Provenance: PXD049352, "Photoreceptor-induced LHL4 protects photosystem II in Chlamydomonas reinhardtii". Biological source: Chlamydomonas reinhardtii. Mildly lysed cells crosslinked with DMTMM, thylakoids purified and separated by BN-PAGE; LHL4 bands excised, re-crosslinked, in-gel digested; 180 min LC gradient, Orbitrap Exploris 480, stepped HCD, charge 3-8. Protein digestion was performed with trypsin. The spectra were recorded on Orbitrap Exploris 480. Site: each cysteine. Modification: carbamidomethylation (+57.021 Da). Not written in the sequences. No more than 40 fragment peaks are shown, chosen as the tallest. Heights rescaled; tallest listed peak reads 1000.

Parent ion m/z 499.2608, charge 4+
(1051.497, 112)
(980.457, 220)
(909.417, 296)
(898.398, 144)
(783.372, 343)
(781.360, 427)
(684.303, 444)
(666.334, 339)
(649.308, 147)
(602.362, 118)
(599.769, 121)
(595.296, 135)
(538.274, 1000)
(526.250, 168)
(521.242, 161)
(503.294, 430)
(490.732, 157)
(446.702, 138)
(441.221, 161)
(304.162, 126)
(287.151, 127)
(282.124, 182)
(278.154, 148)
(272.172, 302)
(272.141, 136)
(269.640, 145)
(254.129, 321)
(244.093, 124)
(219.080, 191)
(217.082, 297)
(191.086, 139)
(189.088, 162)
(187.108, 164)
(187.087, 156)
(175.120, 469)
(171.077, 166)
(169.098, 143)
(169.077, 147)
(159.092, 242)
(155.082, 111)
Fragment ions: 175.120 (y1 +R), 503.294 (y4 +TQV), 602.362 (y5 +V), 169.098 (b2 +PA), 441.221 (b12³⁺), 595.296 (b11-NH3²⁺)
Rank 1: PAEAKPEEPKEDAVTQVR
ID confidence: 75%
Precursor neutral mass: 1993.014 Da